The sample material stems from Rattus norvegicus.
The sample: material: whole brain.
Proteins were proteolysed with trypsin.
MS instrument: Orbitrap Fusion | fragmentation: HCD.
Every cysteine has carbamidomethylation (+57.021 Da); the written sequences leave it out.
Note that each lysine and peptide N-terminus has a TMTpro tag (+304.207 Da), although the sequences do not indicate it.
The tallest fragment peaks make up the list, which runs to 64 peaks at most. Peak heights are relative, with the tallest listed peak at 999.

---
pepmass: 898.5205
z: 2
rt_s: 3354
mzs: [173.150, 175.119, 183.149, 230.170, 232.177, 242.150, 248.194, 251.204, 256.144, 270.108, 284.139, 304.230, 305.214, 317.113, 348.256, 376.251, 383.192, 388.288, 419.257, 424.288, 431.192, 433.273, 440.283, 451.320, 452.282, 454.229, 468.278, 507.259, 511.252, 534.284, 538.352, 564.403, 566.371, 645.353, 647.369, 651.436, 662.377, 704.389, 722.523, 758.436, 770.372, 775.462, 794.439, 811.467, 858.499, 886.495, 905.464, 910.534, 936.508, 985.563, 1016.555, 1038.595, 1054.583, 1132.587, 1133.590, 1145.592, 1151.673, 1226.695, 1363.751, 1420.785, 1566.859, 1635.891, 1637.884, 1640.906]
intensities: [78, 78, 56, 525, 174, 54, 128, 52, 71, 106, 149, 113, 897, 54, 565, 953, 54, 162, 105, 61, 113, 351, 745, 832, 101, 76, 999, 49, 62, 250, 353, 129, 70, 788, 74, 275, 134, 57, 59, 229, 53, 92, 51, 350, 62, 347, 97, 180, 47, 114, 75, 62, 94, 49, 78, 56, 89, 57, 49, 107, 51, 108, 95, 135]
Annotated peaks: {"376.25": "b1", "305.21": "tag ion", "451.32": "y1", "645.35": "b4", "348.26": "a1", "538.35": "y2", "433.27": "b2", "811.47": "y4", "886.50": "b6", "651.44": "y3", "758.44": "b5", "910.53": "y5", "985.56": "b7", "1420.79": "y10", "270.11": "internal-GPD", "1151.67": "y7", "454.23": "internal-PDLQ", "858.50": "a6", "1038.60": "y6", "1145.59": "b8", "242.15": "internal-LQ", "383.19": "internal-GPDL", "794.44": "y4-17", "1363.75": "y9"}
Assignment: AGPDLQVCLSK
Certainty: 0.90
Modifications: only the fixed ones
Precursor mass error: +5.9 ppm
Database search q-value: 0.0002
From protein: Glypican 5 (Gpc5, A0ABK0LRH5)
Neutral mass: 1795.026 Da